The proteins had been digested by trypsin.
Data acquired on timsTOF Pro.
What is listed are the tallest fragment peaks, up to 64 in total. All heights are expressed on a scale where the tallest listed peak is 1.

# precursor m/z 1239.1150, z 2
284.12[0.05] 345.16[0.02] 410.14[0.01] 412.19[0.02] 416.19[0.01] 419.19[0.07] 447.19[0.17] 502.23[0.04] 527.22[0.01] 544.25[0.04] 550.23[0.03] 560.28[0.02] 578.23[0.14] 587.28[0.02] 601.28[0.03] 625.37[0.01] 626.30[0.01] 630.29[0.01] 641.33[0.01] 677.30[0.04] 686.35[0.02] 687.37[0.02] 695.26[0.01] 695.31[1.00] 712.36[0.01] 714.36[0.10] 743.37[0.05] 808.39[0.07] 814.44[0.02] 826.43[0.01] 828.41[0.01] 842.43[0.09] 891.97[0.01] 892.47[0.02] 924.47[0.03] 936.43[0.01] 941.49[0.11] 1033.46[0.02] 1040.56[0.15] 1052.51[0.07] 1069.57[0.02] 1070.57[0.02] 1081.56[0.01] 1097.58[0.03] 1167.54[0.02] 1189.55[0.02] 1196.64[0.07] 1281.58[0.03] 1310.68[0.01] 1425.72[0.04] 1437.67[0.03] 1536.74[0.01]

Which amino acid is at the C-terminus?
The residue is valine (V).

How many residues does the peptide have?
23 residues long.

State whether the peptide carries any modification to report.
Yes, the peptide has carbamidomethylation on C1.

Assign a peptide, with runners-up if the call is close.
C(+57.02)ALAQGVQIVGVNDPFIPADYMV
Chance of being right: 0.99
Not ruled out: n/a

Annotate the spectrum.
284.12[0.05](PAD internal) 345.16[0.02](b3) 410.14[0.01](DYM internal) 412.19[0.02](y3) 416.19[0.01](b4) 419.19[0.07](unknown) 447.19[0.17](PADY internal) 502.23[0.04](unknown) 527.22[0.01](y4) 544.25[0.04](b5) 550.23[0.03](unknown) 560.28[0.02](unknown) 578.23[0.14](PADYM internal) 587.28[0.02](unknown) 601.28[0.03](b6) 625.37[0.01](unknown) 626.30[0.01](unknown) 630.29[0.01](unknown) 641.33[0.01](PFIPAD internal) 677.30[0.04](y6-18) 686.35[0.02](unknown) 687.37[0.02](unknown) 695.26[0.01](unknown) 695.31[1.00](y6) 712.36[0.01](unknown) 714.36[0.10](unknown) 743.37[0.05](unknown) 808.39[0.07](y7) 814.44[0.02](unknown) 826.43[0.01](unknown) 828.41[0.01](b8) 842.43[0.09](unknown) 891.97[0.01](unknown) 892.47[0.02](unknown) 924.47[0.03](b9-17) 936.43[0.01](unknown) 941.49[0.11](b9) 1033.46[0.02](unknown) 1040.56[0.15](b10) 1052.51[0.07](y9) 1069.57[0.02](unknown) 1070.57[0.02](unknown) 1081.56[0.01](unknown) 1097.58[0.03](b11) 1167.54[0.02](y10) 1189.55[0.02](unknown) 1196.64[0.07](b12) 1281.58[0.03](y11) 1310.68[0.01](b13) 1425.72[0.04](b14) 1437.67[0.03](y13) 1536.74[0.01](y14)

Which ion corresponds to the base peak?
What appears at m/z 695.31 is y6, namely the last 6 residues (PADYMV), charge 1+.

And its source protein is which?
Glyceraldehyde-3-phosphate dehydrogenase (EDS130_LOCUS20354, A0A814G483, Adineta ricciae), residues 23 to 45.

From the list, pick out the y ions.
y3, y4, y6, y7, y9, y10, y11, y13 and y14.